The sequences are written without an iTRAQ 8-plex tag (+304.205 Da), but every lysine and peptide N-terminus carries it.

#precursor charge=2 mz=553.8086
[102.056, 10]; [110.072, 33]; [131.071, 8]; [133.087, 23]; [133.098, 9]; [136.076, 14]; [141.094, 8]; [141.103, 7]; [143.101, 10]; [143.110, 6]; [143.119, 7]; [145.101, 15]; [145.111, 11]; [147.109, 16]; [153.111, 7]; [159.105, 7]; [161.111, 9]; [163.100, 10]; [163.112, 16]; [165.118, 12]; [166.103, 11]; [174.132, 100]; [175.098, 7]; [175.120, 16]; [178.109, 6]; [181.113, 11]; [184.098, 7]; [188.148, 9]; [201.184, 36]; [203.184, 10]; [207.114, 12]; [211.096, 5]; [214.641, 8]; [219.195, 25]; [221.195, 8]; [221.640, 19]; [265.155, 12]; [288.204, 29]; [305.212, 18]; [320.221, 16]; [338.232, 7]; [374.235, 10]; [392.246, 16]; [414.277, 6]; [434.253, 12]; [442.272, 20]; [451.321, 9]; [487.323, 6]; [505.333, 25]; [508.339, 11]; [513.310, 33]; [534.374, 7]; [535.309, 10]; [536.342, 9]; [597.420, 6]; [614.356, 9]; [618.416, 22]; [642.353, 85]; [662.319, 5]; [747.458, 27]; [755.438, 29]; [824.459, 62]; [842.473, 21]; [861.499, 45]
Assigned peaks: 265.16: y2 +FV, 442.27: b1 +H, 513.31: b2 +A, 642.35: b3 +E, 755.44: b4 +L, 842.47: b5 +S, 824.46: b5-H2O, 414.28: a1, 614.36: a3, 102.06: imm. E, 110.07: imm. H, 305.21: whole tag
Peptide: HAELSFV
ID confidence: 95%
Chemical formula: C44[13C]7H79N12[15N]O14; Calculated monoisotopic mass: 1105.6075 Da; Bonds covered: 5 of 6; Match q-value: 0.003; Taxon: Homo sapiens; Neutral mass: 1105.603 Da; Specificity: one end was not made by the enzyme

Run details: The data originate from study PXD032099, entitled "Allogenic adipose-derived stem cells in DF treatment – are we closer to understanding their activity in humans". Sample organism: Homo sapiens. Conditions of this sample: material: wound scraping; clinical group: neuropathic diabetic foot ulcer. The peptides result from digestion with trypsin. Analysis was carried out on Q Exactive. Charge deconvolution was applied to those fragments whose charge was readable.